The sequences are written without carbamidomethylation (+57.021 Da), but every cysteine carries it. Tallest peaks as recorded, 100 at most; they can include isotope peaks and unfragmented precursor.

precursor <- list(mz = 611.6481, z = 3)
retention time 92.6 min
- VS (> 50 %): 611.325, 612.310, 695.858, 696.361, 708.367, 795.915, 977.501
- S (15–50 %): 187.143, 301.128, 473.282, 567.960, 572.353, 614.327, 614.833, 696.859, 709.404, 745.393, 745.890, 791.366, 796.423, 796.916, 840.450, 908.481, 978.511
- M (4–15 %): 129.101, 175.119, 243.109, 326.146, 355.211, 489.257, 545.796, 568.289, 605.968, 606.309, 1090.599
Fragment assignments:
  175.119 y1
  243.109 b3
  301.128 internal-YH
  326.146 b4-H2O
  355.211 y6 2+
  473.282 y4
  489.257 y8 2+
  545.796 y9 2+
  572.353 y5
  605.968 prec-NH3 3+
  614.327 y10 2+
  614.833 y10 2+ M+1
  695.858 y11 2+
  696.361 y11 2+ M+1
  696.859 y11 2+ M+2
  709.404 y6
  745.393 y12 2+
  745.890 y12 2+ M+1
  795.915 y13 2+
  796.423 y13 2+ M+1
  840.450 y7
  977.501 y8
  978.511 y8 M+1
  1090.599 y9
Call: GGQTVYHIHMHVLGQR (near certain)
Calculated mass: 1831.9264 Da | Precursor error: -2.1 ppm | Share of listed intensity explained: 67% | Cleavages seen: 11 of 15 | Source protein: Aminoacyl-adenylate hydrolase/purine nucleoside phosphoramidase (hinT, Q88QR0) | Protein's organism: Pseudomonas putida | Neutral mass: 1831.922 Da

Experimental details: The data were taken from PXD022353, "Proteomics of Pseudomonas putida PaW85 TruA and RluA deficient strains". Taxonomy: Pseudomonas putida KT2440. Conditions of this sample: strain: PaW85 (KT2440 isogenic); material: whole cells; genotype: truA deletion; medium: M9 glucose + casamino acids; time: mid-log phase. Proteolysis was carried out with trypsin. Spectra from LTQ Orbitrap XL.